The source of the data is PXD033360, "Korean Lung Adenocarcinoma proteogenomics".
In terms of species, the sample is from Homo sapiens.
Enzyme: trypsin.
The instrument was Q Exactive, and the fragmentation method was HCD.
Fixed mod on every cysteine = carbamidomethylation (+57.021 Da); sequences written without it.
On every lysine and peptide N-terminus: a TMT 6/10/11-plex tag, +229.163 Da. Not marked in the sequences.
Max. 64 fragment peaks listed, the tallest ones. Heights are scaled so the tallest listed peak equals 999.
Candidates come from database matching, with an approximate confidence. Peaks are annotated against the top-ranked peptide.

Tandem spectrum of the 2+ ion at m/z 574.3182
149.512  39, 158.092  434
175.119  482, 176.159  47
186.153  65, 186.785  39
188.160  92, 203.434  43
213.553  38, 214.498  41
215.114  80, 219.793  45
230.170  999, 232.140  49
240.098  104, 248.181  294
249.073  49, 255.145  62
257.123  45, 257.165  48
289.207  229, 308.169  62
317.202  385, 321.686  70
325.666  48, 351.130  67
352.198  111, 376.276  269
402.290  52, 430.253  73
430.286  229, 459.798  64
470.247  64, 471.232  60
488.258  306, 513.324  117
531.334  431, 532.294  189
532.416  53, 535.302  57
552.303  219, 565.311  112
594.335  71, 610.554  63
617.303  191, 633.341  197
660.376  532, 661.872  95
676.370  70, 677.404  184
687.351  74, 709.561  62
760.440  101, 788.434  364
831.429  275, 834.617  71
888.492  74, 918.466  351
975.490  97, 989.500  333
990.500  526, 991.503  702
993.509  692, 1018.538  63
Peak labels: 158.092: y1-NH3 | 175.119: y1 | 215.114: y2-NH3 | 230.170: tag ion | 232.140: y2 | 289.207: a1 | 317.202: b1 | 402.290: a2 | 430.286: b2 | 470.247: y4-H2O | 471.232: y4-NH3 | 488.258: y4 | 513.324: b3-H2O | 531.334: b3 | 565.311: prec-H2O^2+ | 617.303: y5 | 660.376: b4 | 760.440: a5 | 788.434: b5 | 831.429: y7
Putative IDs: {"SLTEQQGR": 0.99}
Modifications: only the fixed ones | Formula: C44[13C]4H83N14[15N]O17 | Mass error: +2.0 ppm | Matched intensity: 48% | Protein match: Pericentrin (PCNT, O95613) | Protein's organism: Homo sapiens | Measured neutral mass: 1146.622 Da